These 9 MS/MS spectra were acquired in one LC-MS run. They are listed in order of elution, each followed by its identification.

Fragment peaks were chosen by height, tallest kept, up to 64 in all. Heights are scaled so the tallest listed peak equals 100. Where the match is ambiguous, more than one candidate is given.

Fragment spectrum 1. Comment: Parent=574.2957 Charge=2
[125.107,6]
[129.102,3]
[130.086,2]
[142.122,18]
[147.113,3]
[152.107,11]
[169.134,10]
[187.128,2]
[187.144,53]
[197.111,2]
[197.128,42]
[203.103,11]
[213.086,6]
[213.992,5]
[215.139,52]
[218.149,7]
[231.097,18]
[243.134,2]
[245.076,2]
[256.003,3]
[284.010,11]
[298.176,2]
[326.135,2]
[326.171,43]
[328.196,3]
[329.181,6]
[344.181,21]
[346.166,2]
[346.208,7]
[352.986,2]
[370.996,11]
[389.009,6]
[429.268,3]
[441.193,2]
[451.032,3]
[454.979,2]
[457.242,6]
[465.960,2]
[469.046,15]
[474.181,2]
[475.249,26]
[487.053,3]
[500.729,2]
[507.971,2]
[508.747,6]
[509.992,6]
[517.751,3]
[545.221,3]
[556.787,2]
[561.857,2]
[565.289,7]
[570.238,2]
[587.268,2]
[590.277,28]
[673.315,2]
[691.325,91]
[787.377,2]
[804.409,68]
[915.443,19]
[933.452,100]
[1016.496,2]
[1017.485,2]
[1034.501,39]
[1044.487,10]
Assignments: y1 +K = 147.113, y2 +A = 218.149, y3 +Q = 346.208, y4 +E = 475.249, y5 +D = 590.277, y6 +T = 691.325, y6^2+ = 346.166, y7 +L = 804.409, y8 +E = 933.452, y9 +T = 1034.501, y9^2+ = 517.751, b2 +LT = 215.139, b3 +E = 344.181, y1-18 = 129.102, y1-17 = 130.086, y3-18 = 328.196, y3-17 = 329.181, y4-18 = 457.242, y6-18 = 673.315, y7-17 = 787.377, y8-18 = 915.443, y9-18 = 1016.496, y9-18^2+ = 508.747, b2-18 = 197.128, b3-18 = 326.171, a2 = 187.144, parent-18^2+ = 565.289, internal TE-28 = 203.103, internal TE-18 = 213.086, internal TE = 231.097, internal EL = 243.134, internal DE = 245.076, internal TDEQ = 474.181
Ranking:
#1 LTELTDEQAK: 99%
Elemental formula: C48H82N12O20; Taxon: Homo sapiens

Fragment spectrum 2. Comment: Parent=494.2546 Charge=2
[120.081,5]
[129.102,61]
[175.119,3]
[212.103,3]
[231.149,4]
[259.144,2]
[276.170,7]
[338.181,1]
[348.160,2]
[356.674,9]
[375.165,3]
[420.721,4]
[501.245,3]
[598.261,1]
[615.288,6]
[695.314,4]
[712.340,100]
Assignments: y1 +R = 175.119, y2 +Y = 338.181, y3 +Y = 501.245, y4 +N = 615.288, y5 +P = 712.340, y5^2+ = 356.674, y6^2+ +K = 420.721, b2 +FK = 276.170, y4-17 = 598.261, y5-17 = 695.314, y5-17^2+ = 348.160, b2-17 = 259.144, internal PN = 212.103, internal PNY = 375.165, imm F = 120.081
Ranking:
#1 FKPNYYR: 99%
Elemental formula: C48H66N12O11

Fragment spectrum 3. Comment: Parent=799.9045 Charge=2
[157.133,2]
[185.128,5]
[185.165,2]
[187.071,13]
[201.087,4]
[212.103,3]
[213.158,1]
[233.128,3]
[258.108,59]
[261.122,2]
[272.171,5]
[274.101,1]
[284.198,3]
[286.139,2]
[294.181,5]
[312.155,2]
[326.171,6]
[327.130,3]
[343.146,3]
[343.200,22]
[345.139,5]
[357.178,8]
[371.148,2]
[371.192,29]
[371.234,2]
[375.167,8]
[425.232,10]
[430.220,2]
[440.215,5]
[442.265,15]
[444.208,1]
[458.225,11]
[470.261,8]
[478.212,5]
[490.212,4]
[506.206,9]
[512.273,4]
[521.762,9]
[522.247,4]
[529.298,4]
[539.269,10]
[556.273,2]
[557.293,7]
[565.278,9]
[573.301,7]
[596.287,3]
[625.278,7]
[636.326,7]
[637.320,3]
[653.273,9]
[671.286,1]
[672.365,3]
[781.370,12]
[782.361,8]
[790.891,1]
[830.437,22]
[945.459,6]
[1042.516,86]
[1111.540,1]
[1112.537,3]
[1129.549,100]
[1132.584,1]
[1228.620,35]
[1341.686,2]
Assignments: y2 +PR = 272.171, y5 +TEA = 573.301, y6 +V = 672.365, y8 +GT = 830.437, y9 +D = 945.459, y10 +P = 1042.516, y10^2+ = 521.762, y11 +S = 1129.549, y11^2+ = 565.278, y12 +V = 1228.620, b2 +GE = 187.071, b3 +A = 258.108, b4 +L = 371.192, b5 +V = 470.261, b6 +S = 557.293, y5-17 = 556.273, y11-18 = 1111.540, a4 = 343.200, a5 = 442.265, a6 = 529.298, internal AL-28 = 157.133, internal AL = 185.128, internal LV-28 = 185.165, internal EA = 201.087, internal LV = 213.158, internal DGT = 274.101, internal ALV = 284.198
Ranking:
#1 GEALVSPDGTVTEAPR: 99%
Elemental formula: C67H111N19O26; Taxon: Homo sapiens

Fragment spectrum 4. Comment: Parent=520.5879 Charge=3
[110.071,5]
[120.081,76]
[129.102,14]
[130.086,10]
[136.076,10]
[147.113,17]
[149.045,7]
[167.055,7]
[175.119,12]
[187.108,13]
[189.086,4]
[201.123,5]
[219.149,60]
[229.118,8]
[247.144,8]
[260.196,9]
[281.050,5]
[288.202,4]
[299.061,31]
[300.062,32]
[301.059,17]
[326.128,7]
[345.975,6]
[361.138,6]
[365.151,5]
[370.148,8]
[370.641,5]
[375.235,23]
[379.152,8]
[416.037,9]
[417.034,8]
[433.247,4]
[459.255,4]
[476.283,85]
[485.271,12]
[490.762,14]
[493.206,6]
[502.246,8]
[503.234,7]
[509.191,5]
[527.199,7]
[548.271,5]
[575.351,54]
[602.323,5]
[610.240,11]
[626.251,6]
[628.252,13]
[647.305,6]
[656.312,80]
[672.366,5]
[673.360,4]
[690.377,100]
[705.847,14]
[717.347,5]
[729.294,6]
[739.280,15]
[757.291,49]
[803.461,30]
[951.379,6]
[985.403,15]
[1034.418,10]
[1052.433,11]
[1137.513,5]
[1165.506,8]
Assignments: y1 +R = 175.119, y2 +L = 288.202, y3 +S = 375.235, y4 +T = 476.283, y5 +V = 575.351, y6 +D = 690.377, y7 +I = 803.461, b3 +MGH = 326.128, b5 +SN = 527.199, b6 +T = 628.252, b7 +E = 757.291, b7^2+ = 379.152, b9 +ID = 985.403, b9^2+ = 493.206, y4-17 = 459.255, y6-18 = 672.366, y13-18^2+ = 705.847, b5-18 = 509.191, b6-18 = 610.240, b7-18 = 739.280, b7-18^2+ = 370.148, a7 = 729.294, internal TS = 189.086, internal VT = 201.123, internal ID = 229.118, imm H = 110.071
Ranking:
#1 MGHSNTEIDVTSLR: 99%
Elemental formula: C63H106N20O24S; Taxon: Homo sapiens

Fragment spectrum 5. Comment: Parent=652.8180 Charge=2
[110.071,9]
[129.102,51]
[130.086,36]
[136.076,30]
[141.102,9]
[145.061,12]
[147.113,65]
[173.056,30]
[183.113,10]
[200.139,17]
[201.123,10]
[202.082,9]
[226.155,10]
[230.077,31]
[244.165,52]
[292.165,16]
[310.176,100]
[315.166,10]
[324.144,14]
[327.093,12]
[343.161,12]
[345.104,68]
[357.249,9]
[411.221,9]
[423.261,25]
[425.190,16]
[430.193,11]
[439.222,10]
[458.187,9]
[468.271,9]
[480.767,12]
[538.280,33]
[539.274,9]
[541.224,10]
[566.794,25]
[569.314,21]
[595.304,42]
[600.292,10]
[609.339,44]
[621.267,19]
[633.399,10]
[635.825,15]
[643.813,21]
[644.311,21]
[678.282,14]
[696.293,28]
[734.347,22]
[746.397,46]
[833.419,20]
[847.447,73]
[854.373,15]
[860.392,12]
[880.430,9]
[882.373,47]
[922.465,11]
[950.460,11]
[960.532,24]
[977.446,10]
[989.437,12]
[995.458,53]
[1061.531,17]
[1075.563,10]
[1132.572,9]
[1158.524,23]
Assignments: y1 +K = 147.113, y2 +Y = 310.176, y3 +I = 423.261, y4 +W = 609.339, y5 +H = 746.397, y6 +T = 847.447, y7 +L = 960.532, y7^2+ = 480.767, y8 +D = 1075.563, y8^2+ = 538.280, y9 +G = 1132.572, y9^2+ = 566.794, y10^2+ +G = 595.304, b2 +DG = 173.056, b3 +G = 230.077, b4 +D = 345.104, b5 +L = 458.187, b7 +TH = 696.293, b8 +W = 882.373, b9 +I = 995.458, b10 +Y = 1158.524, y1-18 = 129.102, y1-17 = 130.086, y2-18 = 292.165, b4-18 = 327.093, b6-18 = 541.224, b7-18 = 678.282, b9-18 = 977.446, a2 = 145.061, a3 = 202.082, a5 = 430.193, a8 = 854.373, parent-18^2+ = 643.813, internal HW = 324.144, internal GGDL = 343.161, internal THW = 425.190, internal HWIY = 600.292, imm H = 110.071, imm Y = 136.076, parent-18^2+ 13C = 644.311
Ranking:
#1 DGGDLTHWIYK: 99%
Elemental formula: C60H85N15O18; Taxon: Homo sapiens

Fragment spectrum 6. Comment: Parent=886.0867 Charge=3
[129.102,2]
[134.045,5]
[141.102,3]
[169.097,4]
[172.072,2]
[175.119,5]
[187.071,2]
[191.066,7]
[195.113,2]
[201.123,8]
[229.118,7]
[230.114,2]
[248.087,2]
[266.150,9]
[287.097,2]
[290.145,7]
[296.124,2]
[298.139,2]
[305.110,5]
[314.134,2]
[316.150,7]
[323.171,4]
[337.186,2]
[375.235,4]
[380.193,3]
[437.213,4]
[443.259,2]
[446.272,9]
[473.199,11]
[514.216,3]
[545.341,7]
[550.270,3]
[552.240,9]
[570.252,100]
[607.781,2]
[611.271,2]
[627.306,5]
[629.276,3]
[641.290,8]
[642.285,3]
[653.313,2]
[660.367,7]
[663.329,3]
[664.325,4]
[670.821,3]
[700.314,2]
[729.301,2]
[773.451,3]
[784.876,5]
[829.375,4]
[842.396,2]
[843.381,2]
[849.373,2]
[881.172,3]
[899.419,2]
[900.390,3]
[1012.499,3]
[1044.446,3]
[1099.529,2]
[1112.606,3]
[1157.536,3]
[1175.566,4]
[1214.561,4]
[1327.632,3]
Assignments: y1 +D = 134.045, y2 +G = 191.066, y3 +G = 248.087, y4 +G = 305.110, y6 +PA = 473.199, y7 +P = 570.252, y8 +A = 641.290, y11 +GAM = 900.390, b2 +DL = 229.118, b3 +S = 316.150, b6 +PSE = 629.276, b7 +A = 700.314, b10 +ESQ = 1044.446, b11 +L = 1157.536, b12 +G = 1214.561, b13 +L = 1327.632, y4-18 = 287.097, y7-18 = 552.240, b3-18 = 298.139, b6-18 = 611.271, a2 = 201.123, internal AP-28 = 141.102, internal AP = 169.097, internal GGG = 172.072, internal PP = 195.113, internal APP = 266.150, internal PSE-18 = 296.124, internal PSE = 314.134, internal PPAG = 323.171, internal APPA = 337.186, internal PPAGG = 380.193, internal PPAGGG = 437.213, internal PSEAE = 514.216
Ranking:
#1 DLSPSEAESQLGLSTAAVGAMAPPAGGGD: 99%
Elemental formula: C110H178N30O44S; Taxon: Homo sapiens

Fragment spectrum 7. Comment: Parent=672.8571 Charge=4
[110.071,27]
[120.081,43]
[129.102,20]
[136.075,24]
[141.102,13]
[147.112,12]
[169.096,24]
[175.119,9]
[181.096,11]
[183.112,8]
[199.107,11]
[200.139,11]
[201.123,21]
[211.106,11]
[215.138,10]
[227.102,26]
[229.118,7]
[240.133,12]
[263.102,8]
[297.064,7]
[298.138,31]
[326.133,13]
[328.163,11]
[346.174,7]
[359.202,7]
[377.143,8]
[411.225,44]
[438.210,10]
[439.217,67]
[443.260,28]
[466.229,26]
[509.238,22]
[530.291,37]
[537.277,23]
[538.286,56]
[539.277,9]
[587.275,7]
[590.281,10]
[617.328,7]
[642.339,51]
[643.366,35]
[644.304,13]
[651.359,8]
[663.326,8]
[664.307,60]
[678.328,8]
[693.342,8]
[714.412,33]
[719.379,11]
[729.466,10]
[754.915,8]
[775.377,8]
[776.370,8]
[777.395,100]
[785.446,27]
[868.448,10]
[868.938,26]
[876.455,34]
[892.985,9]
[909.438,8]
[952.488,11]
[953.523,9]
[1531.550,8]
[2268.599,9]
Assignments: y1 +K = 147.112, y5 = 443.260, y6 +S = 530.291, y7 +L = 643.366, y8 +A = 714.412, y9 +A = 785.446, b2 +PE = 227.102, b3 +A = 298.138, b5 +PA = 466.229, b13^2+ = 642.339, b15^2+ +PG = 719.379, b19^2+ = 868.448, b21^2+ +PA = 952.488, y1-18 = 129.102, y15-18^2+ = 617.328, a2 = 199.107, internal APA = 240.133
Ranking:
#1 PEAPAPAAERPPVPGPGSGPAAALSPAAGK: 90%
Elemental formula: C119H190N34O37; Taxon: Homo sapiens

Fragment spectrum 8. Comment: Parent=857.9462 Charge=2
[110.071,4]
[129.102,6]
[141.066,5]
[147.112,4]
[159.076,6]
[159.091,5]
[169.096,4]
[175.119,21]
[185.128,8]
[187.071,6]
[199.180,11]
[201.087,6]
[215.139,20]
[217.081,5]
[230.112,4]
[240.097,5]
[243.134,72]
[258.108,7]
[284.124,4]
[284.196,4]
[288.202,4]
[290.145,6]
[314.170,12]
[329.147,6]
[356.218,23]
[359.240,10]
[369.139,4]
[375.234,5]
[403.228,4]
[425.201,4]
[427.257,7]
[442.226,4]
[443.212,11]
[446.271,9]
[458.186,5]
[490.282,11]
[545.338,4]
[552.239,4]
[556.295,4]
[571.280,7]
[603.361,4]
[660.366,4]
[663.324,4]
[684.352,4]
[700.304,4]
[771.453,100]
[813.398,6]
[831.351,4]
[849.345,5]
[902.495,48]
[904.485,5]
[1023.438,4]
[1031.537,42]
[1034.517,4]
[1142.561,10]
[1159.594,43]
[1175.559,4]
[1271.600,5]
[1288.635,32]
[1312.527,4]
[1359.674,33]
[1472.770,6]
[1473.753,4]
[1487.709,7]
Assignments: y1 +R = 175.119, y2 +L = 288.202, y3 +A = 359.240, y4 +M = 490.282, y5 +L = 603.361, y7 +PA = 771.453, y8 +M = 902.495, y9 +E = 1031.537, y10 +Q = 1159.594, y11 +E = 1288.635, y12 +A = 1359.674, y13 +I = 1472.770, b2 +IE = 243.134, b3 +I = 356.218, b4 +A = 427.257, b5 +E = 556.295, b6 +Q = 684.352, b7 +E = 813.398, y10-17 = 1142.561, y11-17 = 1271.600, a2 = 215.139, internal PA = 169.096, internal IA = 185.128, internal AE = 201.087, internal EQ-28 = 230.112, internal EQ-18 = 240.097, internal EQ = 258.108, internal EIA = 314.170, internal AEQ = 329.147, internal IAEQ = 442.226, internal EIAE = 443.212, internal AEQE = 458.186
Ranking:
#1 IEIAEQEMPALMALR: 99%
Elemental formula: C74H127N19O23S2; Taxon: Homo sapiens

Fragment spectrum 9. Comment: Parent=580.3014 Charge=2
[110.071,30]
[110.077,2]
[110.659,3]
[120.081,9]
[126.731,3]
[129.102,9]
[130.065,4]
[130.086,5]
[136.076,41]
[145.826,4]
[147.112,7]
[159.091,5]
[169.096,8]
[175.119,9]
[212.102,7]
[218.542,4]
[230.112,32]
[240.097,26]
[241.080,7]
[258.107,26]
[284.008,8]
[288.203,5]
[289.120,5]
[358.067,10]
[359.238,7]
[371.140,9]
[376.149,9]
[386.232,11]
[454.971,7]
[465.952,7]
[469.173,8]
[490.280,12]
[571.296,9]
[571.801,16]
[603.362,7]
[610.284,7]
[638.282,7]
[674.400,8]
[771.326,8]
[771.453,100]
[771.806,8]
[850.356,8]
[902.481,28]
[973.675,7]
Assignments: y1 +R = 175.119, y2 +L = 288.203, y3 +A = 359.238, y4 +M = 490.280, y5 +L = 603.362, y6 +A = 674.400, y7 +P = 771.453, y7^2+ = 386.232, y8 +M = 902.481, b2 +QE = 258.107, b2-18 = 240.097, b2-17 = 241.080, b3-18 = 371.140, b4-17 = 469.173, a2 = 230.112, parent-18^2+ = 571.296, internal PA = 169.096
Ranking:
#1 QEMPALMALR: 99%
Elemental formula: C49H86N14O14S2; Taxon: Homo sapiens

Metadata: Species of origin: Homo sapiens. Fragmentation mode: HCD.